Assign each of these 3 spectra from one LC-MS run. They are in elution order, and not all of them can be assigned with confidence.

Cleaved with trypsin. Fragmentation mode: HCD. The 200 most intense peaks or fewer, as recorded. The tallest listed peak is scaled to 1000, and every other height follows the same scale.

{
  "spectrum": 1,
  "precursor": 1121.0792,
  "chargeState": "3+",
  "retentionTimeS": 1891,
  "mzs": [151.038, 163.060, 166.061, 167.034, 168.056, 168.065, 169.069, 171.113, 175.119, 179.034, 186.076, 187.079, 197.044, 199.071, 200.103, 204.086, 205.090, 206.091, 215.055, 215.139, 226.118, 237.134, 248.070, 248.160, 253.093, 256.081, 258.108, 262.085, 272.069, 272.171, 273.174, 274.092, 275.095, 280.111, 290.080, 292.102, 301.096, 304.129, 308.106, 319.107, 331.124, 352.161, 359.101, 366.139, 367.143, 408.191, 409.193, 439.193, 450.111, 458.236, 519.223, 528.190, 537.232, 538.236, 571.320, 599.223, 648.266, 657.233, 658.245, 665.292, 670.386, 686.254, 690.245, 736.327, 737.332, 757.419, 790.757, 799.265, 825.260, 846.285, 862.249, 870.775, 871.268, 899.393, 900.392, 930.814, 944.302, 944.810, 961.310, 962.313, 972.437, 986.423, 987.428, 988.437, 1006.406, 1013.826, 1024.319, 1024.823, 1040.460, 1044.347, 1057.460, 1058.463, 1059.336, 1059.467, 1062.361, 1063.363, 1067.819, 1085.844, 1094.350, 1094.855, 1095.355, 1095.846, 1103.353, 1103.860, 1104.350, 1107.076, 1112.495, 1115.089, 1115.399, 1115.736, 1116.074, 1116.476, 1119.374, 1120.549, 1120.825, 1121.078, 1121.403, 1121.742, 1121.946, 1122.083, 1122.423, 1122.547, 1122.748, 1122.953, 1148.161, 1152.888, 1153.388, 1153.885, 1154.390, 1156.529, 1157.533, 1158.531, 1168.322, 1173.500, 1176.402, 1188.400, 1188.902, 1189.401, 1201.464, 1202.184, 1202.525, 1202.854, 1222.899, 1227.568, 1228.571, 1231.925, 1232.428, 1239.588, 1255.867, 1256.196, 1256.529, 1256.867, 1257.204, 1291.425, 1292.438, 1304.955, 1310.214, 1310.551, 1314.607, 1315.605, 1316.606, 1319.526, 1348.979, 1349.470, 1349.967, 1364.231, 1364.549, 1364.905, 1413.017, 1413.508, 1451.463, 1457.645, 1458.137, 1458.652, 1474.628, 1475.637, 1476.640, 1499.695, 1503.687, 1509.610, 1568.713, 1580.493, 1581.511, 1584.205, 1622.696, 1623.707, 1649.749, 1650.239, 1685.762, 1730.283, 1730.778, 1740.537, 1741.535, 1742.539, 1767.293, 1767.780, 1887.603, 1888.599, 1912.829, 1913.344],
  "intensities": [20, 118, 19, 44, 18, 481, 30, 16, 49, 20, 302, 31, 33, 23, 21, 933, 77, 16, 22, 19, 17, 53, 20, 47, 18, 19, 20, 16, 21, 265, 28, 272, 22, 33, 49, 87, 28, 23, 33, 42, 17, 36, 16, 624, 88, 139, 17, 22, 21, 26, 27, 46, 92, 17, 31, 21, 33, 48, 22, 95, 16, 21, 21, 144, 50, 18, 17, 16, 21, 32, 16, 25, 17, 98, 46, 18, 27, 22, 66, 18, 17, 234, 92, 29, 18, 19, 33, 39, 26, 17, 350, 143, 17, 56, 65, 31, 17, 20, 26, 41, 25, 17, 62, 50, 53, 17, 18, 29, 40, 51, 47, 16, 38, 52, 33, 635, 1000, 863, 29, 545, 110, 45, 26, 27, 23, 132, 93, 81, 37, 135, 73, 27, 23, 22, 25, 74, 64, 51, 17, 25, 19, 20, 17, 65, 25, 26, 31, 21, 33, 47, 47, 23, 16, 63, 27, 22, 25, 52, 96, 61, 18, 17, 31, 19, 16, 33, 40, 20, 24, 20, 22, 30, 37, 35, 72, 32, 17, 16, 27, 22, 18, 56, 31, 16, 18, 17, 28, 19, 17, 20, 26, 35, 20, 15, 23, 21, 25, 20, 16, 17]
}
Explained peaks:
248.160,y2
408.191,y3
537.232,y4
665.292,y5
736.327,y6
899.393,y7
986.423,y8
1057.460,y9
1156.529,y10
1227.568,y11
1314.607,y12
1474.628,y13
237.134,b2
352.161,b3
439.193,b4
599.223,b5
686.254,b6
846.285,b7
961.310,b8
1062.361,b9
1119.374,b10
1176.402,b11
1291.425,b12
1451.463,b13
1580.493,b14
790.757,b14 2+
1740.537,b15
870.775,b15 2+
1887.603,b16
944.302,b16 2+
1024.319,b17 2+
1103.353,b19 2+
1152.888,b20 2+
1188.400,b21 2+
1231.925,b22 2+
1348.979,b24 2+
519.223,y4-H2O
648.266,y5-NH3
1044.347,b9-H2O
1094.350,b19-H2O 2+
1115.399,precursor-NH3 3+
1121.078,precursor 3+
301.096,internal C(cam)SA-H2O
319.107,internal C(cam)SA
331.124,internal DTGG
450.111,internal C(cam)EC(cam)
409.193,y3 M+1
538.236,y4 M+1
737.332,y6 M+1
900.392,y7 M+1
944.810,b16 2+ M+1
962.313,b8 M+1
987.428,y8 M+1
988.437,y8 M+2
1024.823,b17 2+ M+1
1058.463,y9 M+1
1059.467,y9 M+2
1063.363,b9 M+1
1094.855,b19-H2O 2+ M+1
1095.355,b19-H2O 2+ M+2
1103.860,b19 2+ M+1
1115.736,precursor-NH3 3+ M+1
1116.074,precursor-NH3 3+ M+2
1121.403,precursor 3+ M+1
1121.742,precursor 3+ M+2
1122.083,precursor 3+ M+3
1153.388,b20 2+ M+1
1153.885,b20 2+ M+2
1154.390,b20 2+ M+3
1157.533,y10 M+1
1158.531,y10 M+2
1188.902,b21 2+ M+1
1189.401,b21 2+ M+2
1228.571,y11 M+1
1232.428,b22 2+ M+1
1292.438,b12 M+1
1315.605,y12 M+1
1316.606,y12 M+2
1349.470,b24 2+ M+1
1349.967,b24 2+ M+2
1475.637,y13 M+1
1476.640,y13 M+2
1741.535,b15 M+1
1742.539,b15 M+2
1888.599,b16 M+1
Matches:
- VHDSC(cam)SC(cam)DTGGDC(cam)EC(cam)FC(cam)SAVASYAQEC(cam)TK (0.99)
Share of listed intensity explained: 55%
Bonds covered: 26 of 28
Measured neutral mass: 3360.216 Da

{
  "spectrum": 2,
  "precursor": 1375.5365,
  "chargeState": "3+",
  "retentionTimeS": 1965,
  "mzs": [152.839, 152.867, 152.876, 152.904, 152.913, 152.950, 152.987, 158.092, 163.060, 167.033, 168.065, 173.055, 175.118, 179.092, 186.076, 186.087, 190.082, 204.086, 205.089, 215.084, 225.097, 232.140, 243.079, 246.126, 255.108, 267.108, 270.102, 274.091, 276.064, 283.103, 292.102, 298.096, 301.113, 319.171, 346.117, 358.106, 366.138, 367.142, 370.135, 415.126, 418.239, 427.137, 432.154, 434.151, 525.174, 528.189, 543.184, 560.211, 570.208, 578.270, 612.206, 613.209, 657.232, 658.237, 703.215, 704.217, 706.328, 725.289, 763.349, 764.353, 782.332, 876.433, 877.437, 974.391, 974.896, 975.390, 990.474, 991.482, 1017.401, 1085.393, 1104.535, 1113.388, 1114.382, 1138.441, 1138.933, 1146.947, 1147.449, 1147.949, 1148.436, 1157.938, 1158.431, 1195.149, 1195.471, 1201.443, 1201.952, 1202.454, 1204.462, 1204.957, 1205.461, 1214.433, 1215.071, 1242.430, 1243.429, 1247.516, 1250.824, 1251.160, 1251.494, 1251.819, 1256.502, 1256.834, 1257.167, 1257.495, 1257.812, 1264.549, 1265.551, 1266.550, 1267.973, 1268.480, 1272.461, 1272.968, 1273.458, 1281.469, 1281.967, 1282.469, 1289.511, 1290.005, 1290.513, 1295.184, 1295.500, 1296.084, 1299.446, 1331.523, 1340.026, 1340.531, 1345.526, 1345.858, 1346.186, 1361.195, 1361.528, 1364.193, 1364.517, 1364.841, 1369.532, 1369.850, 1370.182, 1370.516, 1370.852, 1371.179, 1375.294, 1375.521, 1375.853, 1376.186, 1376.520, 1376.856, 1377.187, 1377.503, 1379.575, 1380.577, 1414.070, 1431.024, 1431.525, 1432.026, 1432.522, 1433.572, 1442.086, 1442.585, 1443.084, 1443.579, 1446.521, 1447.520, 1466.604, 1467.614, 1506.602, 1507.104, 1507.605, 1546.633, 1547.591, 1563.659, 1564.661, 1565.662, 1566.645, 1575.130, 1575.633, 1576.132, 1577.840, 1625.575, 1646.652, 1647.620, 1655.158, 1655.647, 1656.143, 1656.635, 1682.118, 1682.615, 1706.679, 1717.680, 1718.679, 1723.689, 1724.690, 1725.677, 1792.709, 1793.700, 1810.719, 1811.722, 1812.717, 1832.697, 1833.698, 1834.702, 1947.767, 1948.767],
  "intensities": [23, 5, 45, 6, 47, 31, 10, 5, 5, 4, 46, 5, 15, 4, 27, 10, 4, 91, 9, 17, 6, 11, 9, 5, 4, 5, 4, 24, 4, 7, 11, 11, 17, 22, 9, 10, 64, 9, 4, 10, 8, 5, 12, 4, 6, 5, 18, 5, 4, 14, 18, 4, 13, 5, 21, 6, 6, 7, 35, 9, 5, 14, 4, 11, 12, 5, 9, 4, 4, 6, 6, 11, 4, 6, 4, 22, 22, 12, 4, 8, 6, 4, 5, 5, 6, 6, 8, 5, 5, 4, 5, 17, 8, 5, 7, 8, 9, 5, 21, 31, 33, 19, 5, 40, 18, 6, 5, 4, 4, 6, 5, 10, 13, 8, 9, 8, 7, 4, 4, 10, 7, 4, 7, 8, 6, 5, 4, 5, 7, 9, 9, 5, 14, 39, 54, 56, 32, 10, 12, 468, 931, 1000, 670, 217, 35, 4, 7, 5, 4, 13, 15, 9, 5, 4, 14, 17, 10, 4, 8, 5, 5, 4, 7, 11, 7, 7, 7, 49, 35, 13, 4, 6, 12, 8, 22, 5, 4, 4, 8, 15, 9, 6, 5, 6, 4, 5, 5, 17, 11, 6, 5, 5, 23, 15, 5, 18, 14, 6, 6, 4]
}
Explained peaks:
175.118,y1
232.140,y2
319.171,y3
418.239,y4
578.270,y5
706.328,y6
763.349,y7
876.433,y8
990.474,y9
1264.549,y11
1379.575,y12
1466.604,y13
1563.659,y14
782.332,y14 2+
1723.689,y15
1810.719,y16
1947.767,y17
974.391,y17 2+
1146.947,y20 2+
1204.462,y21 2+
1289.511,y23 2+
1340.026,y24 2+
1442.086,y26 2+
1506.602,y27 2+
1575.130,y28 2+
1655.158,y29 2+
1256.502,y33 3+
243.079,b2
358.106,b3
415.126,b4
543.184,b5
703.215,b6
1113.388,b9
1242.430,b10
1299.446,b11
1446.521,b12
1717.680,b15
1832.697,b16
1157.938,b20 2+
1201.443,b21 2+
1281.469,b22 2+
1431.024,b25 2+
158.092,y1-NH3
1247.516,y11-NH3
725.289,y13-NH3 2+
1546.633,y14-NH3
1792.709,y16-H2O
1138.441,y20-NH3 2+
1331.523,y24-NH3 2+
1433.572,y26-NH3 2+
525.174,b5-H2O
1272.461,b22-H2O 2+
215.084,a2
1085.393,a9
1214.433,a10
1369.532,precursor-H2O 3+
1369.850,precursor-NH3 3+
173.055,internal DG
186.087,internal GQ
225.097,internal HS
267.108,internal HE
270.102,internal C(cam)H-CO
276.064,internal DC(cam)
298.096,internal C(cam)H
301.113,internal DGQ
346.117,internal GQC(cam)
427.137,internal C(cam)HE
432.154,internal SC(cam)PS
434.151,internal C(cam)IC(cam)
704.217,b6 M+1
764.353,y7 M+1
877.437,y8 M+1
974.896,y17 2+ M+1
975.390,y17 2+ M+2
991.482,y9 M+1
1114.382,b9 M+1
1138.933,y20-NH3 2+ M+1
1147.449,y20 2+ M+1
1147.949,y20 2+ M+2
1158.431,b20 2+ M+1
1201.952,b21 2+ M+1
1202.454,b21 2+ M+2
1204.957,y21 2+ M+1
1205.461,y21 2+ M+2
1243.429,b10 M+1
1256.834,y33 3+ M+1
1257.167,y33 3+ M+2
1257.495,y33 3+ M+3
1265.551,y11 M+1
1266.550,y11 M+2
1272.968,b22-H2O 2+ M+1
1281.967,b22 2+ M+1
1282.469,b22 2+ M+2
1290.005,y23 2+ M+1
1290.513,y23 2+ M+2
1340.531,y24 2+ M+1
1370.182,precursor-NH3 3+ M+1
1370.516,precursor-NH3 3+ M+2
1370.852,precursor-NH3 3+ M+3
1380.577,y12 M+1
1431.525,b25 2+ M+1
1432.026,b25 2+ M+2
1432.522,b25 2+ M+3
1442.585,y26 2+ M+1
1443.084,y26 2+ M+2
1443.579,y26 2+ M+3
1447.520,b12 M+1
1467.614,y13 M+1
1507.104,y27 2+ M+1
1507.605,y27 2+ M+2
1564.661,y14 M+1
1565.662,y14 M+2
1575.633,y28 2+ M+1
1576.132,y28 2+ M+2
1655.647,y29 2+ M+1
1656.143,y29 2+ M+2
1656.635,y29 2+ M+3
1718.679,b15 M+1
1724.690,y15 M+1
1793.700,y16-H2O M+1
1811.722,y16 M+1
1812.717,y16 M+2
1833.698,b16 M+1
1834.702,b16 M+2
1948.767,y17 M+1
Matches:
- C(pyrocam)VDGQC(cam)IC(cam)HEGFTGLDC(cam)GQHSC(cam)PSDC(cam)NNLGQC(cam)VSGR (0.75)
Measured neutral mass: 4123.588 Da

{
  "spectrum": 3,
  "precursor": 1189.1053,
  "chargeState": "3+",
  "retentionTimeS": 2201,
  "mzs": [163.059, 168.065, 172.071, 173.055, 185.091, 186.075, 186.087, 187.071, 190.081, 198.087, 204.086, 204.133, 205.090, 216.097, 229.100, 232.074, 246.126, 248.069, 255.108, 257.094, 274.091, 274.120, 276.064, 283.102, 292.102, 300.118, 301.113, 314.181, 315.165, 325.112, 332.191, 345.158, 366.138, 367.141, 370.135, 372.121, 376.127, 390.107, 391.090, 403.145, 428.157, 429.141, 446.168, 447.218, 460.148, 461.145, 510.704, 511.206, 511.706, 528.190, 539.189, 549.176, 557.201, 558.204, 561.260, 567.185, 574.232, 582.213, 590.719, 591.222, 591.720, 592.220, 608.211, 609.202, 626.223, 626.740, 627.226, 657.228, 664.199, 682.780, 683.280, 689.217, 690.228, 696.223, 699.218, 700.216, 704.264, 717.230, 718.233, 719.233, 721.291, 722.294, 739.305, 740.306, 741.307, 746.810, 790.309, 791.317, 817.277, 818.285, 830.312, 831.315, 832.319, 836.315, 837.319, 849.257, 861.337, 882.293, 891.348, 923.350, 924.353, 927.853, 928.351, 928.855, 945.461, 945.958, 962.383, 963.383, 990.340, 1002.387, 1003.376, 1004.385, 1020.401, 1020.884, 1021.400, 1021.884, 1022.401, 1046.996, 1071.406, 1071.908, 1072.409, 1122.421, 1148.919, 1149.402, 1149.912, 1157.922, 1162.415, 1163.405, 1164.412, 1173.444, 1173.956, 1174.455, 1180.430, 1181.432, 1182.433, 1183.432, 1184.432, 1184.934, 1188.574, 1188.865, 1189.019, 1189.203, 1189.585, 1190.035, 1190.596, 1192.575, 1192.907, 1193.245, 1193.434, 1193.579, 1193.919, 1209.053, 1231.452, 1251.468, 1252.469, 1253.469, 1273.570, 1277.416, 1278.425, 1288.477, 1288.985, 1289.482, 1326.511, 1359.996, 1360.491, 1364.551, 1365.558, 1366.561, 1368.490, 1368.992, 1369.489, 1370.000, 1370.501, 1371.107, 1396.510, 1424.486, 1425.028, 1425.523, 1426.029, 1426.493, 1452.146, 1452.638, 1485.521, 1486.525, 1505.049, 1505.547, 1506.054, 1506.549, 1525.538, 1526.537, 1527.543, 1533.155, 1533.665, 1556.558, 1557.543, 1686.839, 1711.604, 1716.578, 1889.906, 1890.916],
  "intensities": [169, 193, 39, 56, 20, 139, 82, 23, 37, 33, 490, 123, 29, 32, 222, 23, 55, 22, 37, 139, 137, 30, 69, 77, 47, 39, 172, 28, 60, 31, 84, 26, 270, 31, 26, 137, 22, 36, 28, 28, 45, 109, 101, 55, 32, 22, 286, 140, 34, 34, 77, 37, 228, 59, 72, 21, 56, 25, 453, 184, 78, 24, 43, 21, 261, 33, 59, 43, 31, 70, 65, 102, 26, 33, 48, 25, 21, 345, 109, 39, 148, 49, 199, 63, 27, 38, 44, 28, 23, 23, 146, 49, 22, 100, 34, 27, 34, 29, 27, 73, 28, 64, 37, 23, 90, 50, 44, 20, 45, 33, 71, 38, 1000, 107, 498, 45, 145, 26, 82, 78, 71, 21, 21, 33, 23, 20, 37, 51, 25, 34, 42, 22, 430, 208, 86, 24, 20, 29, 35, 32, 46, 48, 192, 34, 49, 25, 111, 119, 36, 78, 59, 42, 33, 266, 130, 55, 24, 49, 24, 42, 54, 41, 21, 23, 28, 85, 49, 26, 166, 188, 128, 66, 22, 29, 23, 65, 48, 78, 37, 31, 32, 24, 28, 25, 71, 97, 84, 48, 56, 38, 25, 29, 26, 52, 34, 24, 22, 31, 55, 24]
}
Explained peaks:
204.133,y2
332.191,y3
447.218,y4
561.260,y5
721.291,y6
836.315,y7
923.350,y8
1020.401,y9
510.704,y9 2+
1180.430,y10
590.719,y10 2+
1251.468,y11
1364.551,y12
682.780,y12 2+
746.810,y13 2+
927.853,y16 2+
1020.884,y18 2+
1071.406,y19 2+
1173.444,y21 2+
1288.477,y23 2+
1368.490,y24 2+
1425.028,y25 2+
1505.049,y26 2+
257.094,b2
372.121,b3
429.141,b4
557.201,b5
717.230,b6
830.312,b7
990.340,b8
1277.416,b11
1424.486,b12
1525.538,b13
1711.604,b15
314.181,y3-H2O
315.165,y3-NH3
704.264,y6-NH3
1002.387,y9-H2O
1003.376,y9-NH3
1162.415,y10-H2O
1163.405,y10-NH3
861.337,y15-H2O 2+
539.189,b5-H2O
699.218,b6-H2O
229.100,a2
173.055,internal DG
185.091,internal PS
186.087,internal GQ
187.071,internal GE
198.087,internal SQ-H2O
216.097,internal SQ
232.074,internal AC(cam)
246.126,internal C(cam)I-CO
248.069,internal C(cam)S
274.120,internal C(cam)I
276.064,internal C(cam)D
300.118,internal PSD
301.113,internal DGQ
345.158,internal LAC(cam)
376.127,internal C(cam)SQ
390.107,internal DC(cam)N
391.090,internal C(cam)DD
403.145,internal TGED
460.148,internal C(cam)PSD
461.145,internal DGQC(cam)
549.176,internal C(cam)IC(cam)D
689.217,internal PSDC(cam)ND
511.206,y9 2+ M+1
511.706,y9 2+ M+2
558.204,b5 M+1
591.222,y10 2+ M+1
591.720,y10 2+ M+2
592.220,y10 2+ M+3
683.280,y12 2+ M+1
700.216,b6-H2O M+1
718.233,b6 M+1
719.233,b6 M+2
722.294,y6 M+1
831.315,b7 M+1
832.319,b7 M+2
837.319,y7 M+1
924.353,y8 M+1
928.351,y16 2+ M+1
928.855,y16 2+ M+2
1004.385,y9-NH3 M+1
1021.400,y9 M+1
1022.401,y9 M+2
1071.908,y19 2+ M+1
1072.409,y19 2+ M+2
1164.412,y10-NH3 M+1
1173.956,y21 2+ M+1
1174.455,y21 2+ M+2
1181.432,y10 M+1
1182.433,y10 M+2
1183.432,y10 M+3
1252.469,y11 M+1
1253.469,y11 M+2
1278.425,b11 M+1
1288.985,y23 2+ M+1
1289.482,y23 2+ M+2
1365.558,y12 M+1
1366.561,y12 M+2
1368.992,y24 2+ M+1
1369.489,y24 2+ M+2
1370.000,y24 2+ M+3
1425.523,y25 2+ M+1
1426.029,y25 2+ M+2
1505.547,y26 2+ M+1
1506.054,y26 2+ M+2
1506.549,y26 2+ M+3
1526.537,b13 M+1
1527.543,b13 M+2
Matches:
- C(pyrocam)IDGQC(cam)IC(cam)DDGFTGEDC(cam)SQLAC(cam)PSDC(cam)NDQGK (0.75)
Measured neutral mass: 3564.294 Da